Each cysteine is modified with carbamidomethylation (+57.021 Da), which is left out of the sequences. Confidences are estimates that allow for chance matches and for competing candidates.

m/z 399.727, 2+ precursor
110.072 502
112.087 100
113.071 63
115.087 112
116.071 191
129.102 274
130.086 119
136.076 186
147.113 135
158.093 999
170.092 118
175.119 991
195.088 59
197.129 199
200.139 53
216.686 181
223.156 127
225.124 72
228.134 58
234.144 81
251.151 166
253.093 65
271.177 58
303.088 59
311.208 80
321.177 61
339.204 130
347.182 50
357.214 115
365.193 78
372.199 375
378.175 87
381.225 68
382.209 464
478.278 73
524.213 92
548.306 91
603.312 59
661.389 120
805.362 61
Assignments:
- 147.113: y1
- 234.144: y2
- 321.177: y3
- 548.306: y5
- 661.389: y6
- 251.151: b2
- 365.193: b3
- 478.278: b4
- 129.102: y1-H2O
- 130.086: y1-NH3
- 347.182: b3-H2O
- 223.156: a2
- 110.072: immonium H
Ranking:
- HLNLSSK, 99%
Theoretical neutral mass: 797.4396 Da | Bonds covered: 6 of 6 | Source protein: Rho GTPase-activating protein 26 (ARHGAP26, Q9UNA1) | Residues: 148-154 | Species: Homo sapiens | Order not fixed by the main ion series: none

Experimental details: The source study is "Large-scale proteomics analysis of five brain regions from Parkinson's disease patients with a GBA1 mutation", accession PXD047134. The material is from Homo sapiens. Sample conditions: material: brain tissue; clinical group: idiopathic Parkinson's disease. Proteins were digested with trypsin. Mass spectrometer Q Exactive HF, fragmentation HCD.